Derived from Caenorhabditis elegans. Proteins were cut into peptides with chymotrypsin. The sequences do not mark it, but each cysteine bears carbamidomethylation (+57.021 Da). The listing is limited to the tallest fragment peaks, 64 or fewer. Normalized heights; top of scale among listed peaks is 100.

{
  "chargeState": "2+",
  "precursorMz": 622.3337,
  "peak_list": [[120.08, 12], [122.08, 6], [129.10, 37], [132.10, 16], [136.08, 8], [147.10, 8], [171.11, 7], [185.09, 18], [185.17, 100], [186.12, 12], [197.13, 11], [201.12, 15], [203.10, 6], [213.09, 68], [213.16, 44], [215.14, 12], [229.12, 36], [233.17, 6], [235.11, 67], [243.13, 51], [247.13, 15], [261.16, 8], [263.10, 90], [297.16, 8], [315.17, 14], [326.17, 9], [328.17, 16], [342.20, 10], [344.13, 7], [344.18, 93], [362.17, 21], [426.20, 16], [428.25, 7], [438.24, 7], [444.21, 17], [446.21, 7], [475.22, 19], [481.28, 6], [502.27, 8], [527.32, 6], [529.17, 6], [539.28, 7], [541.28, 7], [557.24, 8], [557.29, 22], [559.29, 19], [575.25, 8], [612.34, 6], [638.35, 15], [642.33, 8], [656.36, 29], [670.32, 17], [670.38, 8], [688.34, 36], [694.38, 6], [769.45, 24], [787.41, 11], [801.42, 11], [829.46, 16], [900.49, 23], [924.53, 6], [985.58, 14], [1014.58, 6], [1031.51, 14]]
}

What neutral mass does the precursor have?
1242.653 Da, found by subtracting 1.00728 from the m/z and multiplying the difference by 2.

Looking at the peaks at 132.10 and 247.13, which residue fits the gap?
Between the peaks lies a gap of 115.03, matching aspartate (D), for which the residue mass is 115.03.

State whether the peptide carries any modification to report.
Modifications to report: none.

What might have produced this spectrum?
1) VLEGKEIMPDL	99%

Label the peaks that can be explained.
132.10: y1; 185.17: a2; 213.16: b2; 229.12: y2-H2O; 247.13: y2; 297.16: internal EGK-H2O; 315.17: internal EGK; 326.17: y3-H2O; 342.20: b3; 344.13: internal MPD; 344.18: y3; 428.25: internal LEGK; 444.21: internal EGKE; 475.22: y4; 502.27: internal KEIM; 527.32: b5; 638.35: b6-H2O; 656.36: b6; 769.45: b7; 900.49: b8; 1031.51: y9